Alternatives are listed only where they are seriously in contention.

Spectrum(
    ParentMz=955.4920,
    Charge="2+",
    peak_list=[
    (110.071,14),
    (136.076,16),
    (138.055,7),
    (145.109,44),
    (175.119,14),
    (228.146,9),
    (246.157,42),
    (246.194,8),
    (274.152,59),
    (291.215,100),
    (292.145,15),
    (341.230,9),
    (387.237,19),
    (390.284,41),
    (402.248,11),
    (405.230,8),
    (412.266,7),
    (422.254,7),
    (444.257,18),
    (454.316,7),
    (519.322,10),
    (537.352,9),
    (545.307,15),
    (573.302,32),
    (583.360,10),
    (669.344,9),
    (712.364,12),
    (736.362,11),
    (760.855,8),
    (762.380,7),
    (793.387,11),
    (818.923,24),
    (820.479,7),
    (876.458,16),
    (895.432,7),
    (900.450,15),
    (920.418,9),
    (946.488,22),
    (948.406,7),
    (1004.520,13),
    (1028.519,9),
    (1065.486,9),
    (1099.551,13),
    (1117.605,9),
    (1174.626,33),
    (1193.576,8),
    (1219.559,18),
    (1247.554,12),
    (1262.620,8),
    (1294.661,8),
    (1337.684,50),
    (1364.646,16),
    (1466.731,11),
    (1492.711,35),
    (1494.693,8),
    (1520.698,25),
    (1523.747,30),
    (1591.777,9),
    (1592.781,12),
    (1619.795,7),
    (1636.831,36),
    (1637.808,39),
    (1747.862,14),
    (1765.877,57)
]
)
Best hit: (+144.10)-ELGEYGLQAYTEVK(+144.10) plus a sodium ion in place of a proton (+21.982 Da), site not determined - 90%
Source protein: Aldehyde dehydrogenase, mitochondrial (Aldh2, P47738)
Location: 495-508
Matched peaks: 136.076 imm. Y | 145.109 intact tag | 246.157 a1 | 274.152 b1 | 291.215 y1 | 387.237 b2 | 390.284 y2 | 444.257 b3 | 545.307 a4 | 573.302 b4 | 669.344 y10(2+) | 736.362 b5 | 762.380 y12(2+) | 793.387 b6 | 818.923 y13(2+) | 876.458 y6 | 946.488 prec-18(2+) | 1004.520 y7 | 1117.605 y8 | 1174.626 y9 | 1337.684 y10 | 1466.731 y11 | 1492.711 a12 | 1520.698 b12 | 1523.747 y12 | 1636.831 y13

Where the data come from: This one is from Mus musculus. Sample details: material: sperm; itraq mix: Cmtm4 knockout and wild type. Cleavage enzyme: trypsin. Run on Q Exactive.